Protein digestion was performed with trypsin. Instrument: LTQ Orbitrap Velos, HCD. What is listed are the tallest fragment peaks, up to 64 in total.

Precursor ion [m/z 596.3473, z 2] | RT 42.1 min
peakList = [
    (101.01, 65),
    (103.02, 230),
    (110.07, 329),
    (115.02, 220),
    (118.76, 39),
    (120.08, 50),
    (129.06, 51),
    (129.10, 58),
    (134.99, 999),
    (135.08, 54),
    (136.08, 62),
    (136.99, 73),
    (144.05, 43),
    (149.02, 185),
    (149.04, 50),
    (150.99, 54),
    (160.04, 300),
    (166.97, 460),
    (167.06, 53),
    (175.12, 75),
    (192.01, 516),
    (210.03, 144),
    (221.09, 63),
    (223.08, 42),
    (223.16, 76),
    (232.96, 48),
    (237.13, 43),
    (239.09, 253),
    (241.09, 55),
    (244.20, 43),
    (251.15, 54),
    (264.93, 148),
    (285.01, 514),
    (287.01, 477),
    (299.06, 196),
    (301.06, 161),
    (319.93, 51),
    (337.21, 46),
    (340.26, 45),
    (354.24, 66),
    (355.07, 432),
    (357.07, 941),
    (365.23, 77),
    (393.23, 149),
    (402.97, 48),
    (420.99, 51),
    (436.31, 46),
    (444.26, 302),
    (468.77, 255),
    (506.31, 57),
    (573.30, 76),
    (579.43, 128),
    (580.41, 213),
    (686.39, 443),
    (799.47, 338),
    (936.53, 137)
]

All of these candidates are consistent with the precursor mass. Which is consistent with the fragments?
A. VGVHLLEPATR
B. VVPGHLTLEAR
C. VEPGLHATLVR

Option A: VGVHLLEPATR. Matching the b and y ions to the spectrum gives 9 for A, 1 for B and 1 for C.

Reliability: almost certain
Fragment assignments:
110.07	imm H
129.10	a2
175.12	y1
365.23	a4
393.23	b4
444.26	y4
468.77	y8^2
506.31	b5
573.30	y5
686.39	y6
799.47	y7
936.53	y8